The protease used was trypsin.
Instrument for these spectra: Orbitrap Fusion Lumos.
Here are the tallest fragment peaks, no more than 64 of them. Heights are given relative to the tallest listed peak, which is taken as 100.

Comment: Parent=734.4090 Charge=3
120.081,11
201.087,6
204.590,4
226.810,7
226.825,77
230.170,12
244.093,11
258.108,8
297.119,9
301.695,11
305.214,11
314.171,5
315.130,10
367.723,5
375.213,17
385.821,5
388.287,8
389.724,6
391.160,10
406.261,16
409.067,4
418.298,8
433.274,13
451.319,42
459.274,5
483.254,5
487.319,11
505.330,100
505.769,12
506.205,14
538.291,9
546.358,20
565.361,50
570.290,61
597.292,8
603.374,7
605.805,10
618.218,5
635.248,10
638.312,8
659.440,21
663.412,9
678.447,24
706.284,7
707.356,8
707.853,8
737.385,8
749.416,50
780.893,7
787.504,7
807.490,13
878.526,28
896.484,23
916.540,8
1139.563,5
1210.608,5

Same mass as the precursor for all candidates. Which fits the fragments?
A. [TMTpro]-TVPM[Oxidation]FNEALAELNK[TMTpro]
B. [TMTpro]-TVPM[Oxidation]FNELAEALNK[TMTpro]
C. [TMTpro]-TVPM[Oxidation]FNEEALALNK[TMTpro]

[TMTpro]-TVPM[Oxidation]FNEALAELNK[TMTpro], choice A. Per candidate, the matched b and y ions number 11 for A, 9 for B and 8 for C.

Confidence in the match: 0.99
Identified fragments: imm. F 120.08; int(EA) 201.09; int(NE) 244.09; int(NEA-H2O) 297.12; whole tag 305.21; int(EAL) 314.17; int(NEA) 315.13; int(FNE) 391.16; b1+ 406.26; y1+ 451.32; b2-H2O+ 487.32; b2+ 505.33; int(PM[Oxidation]FN) 506.21; y2+ 565.36; int(PM[Oxidation]FNE) 635.25; y3+ 678.45; int(PM[Oxidation]FNEA) 706.28; b4+ 749.42; y4+ 807.49; y5+ 878.53; b5+ 896.48; b7+ 1139.56; b8+ 1210.61